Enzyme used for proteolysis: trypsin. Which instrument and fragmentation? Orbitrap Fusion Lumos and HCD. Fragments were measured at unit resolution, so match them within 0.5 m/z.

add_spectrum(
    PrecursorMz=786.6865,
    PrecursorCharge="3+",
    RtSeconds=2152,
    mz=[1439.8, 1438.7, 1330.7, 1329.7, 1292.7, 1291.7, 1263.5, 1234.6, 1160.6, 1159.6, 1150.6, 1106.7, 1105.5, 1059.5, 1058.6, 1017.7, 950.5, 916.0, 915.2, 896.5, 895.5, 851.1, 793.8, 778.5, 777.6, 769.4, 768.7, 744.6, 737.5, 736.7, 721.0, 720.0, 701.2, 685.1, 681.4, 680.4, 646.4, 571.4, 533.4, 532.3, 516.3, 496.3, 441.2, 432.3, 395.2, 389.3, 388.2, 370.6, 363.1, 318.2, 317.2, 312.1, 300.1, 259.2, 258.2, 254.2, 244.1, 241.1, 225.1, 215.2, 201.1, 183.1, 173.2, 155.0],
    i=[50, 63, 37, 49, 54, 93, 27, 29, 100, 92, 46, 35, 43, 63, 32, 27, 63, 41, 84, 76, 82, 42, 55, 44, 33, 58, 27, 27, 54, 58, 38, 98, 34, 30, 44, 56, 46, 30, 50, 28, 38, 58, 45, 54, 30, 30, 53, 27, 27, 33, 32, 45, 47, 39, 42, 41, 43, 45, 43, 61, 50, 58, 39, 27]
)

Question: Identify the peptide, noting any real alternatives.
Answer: {"EAEEAGADFFGEDDMIDKIQK": 0.99}

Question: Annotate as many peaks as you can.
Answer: y_3 +IQK 388.2, y_4 +K 516.3, y_6 +ID 744.6, y_9 +DDM 1105.5, y_10 +E 1234.6, y_11 +G 1291.7, y_11^2+ 646.4, y_12 +F 1438.7, y_12^2+ 720.0, y_13^2+ +F 793.8, y_14^2+ +D 851.1, y_16^2+ +GA 915.2, y_17^2+ +A 950.5, b_2 +EA 201.1, b_13^2+ 685.1, a_2 173.2, y_11 13C 1292.7, y_12 13C 1439.8

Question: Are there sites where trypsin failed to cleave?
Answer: Missed cleavage count: 1; located after K18.

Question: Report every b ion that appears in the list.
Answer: b2 and b13.

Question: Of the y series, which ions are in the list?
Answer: y3, y4, y6, y9, y10, y11, y12, y13, y14, y16 and y17.